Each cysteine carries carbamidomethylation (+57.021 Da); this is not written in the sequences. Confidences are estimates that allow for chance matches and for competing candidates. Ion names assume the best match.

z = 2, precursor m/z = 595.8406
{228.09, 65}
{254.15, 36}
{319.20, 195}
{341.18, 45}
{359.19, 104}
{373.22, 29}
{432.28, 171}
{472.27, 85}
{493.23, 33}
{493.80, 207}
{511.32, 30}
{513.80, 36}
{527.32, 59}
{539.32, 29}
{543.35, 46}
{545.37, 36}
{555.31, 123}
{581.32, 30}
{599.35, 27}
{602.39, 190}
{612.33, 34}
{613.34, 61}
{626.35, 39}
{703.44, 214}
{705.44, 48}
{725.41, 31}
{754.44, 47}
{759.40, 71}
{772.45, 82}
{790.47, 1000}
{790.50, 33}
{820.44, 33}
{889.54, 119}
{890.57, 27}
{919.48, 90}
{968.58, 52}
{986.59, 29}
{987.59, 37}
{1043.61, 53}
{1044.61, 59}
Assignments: y3 +TAK (319.20), y4 +I (432.28), y5 +L (545.37), y6 +G (602.39), y7 +T (703.44), y8 +S (790.47), y9 +V (889.54), y10 +P (986.59), y10(2+) (493.80), y11 +G (1043.61), b8 (759.40), y8-H2O (772.45), y10-H2O (968.58), internal-GPVS (341.18), internal-STGL (359.19), internal-PVSTGL (555.31), y11 isotope (1044.61)
Shortlist:
1. FGPVSTGLITAK (secure)
Modifications: none; Error: -3.4 ppm; Share of listed intensity explained: 74%; Protein: Mitochondrial inner membrane protease subunit 2 (SPBC336.13c, Q9UST2); Protein positions: 136-147; Species: Schizosaccharomyces pombe

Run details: Sample: Schizosaccharomyces pombe 927. Anti-cMyc immunoprecipitation from mitochondria (Mg2+), short SDS-PAGE migration, Coomassie staining, in-gel trypsin digestion; nanoElute C18 Aurora column 100 min gradient, timsTOF Pro PASEF DDA, m/z 100-1700. Proteins were cut into peptides with trypsin. Instrument used: timsTOF Pro.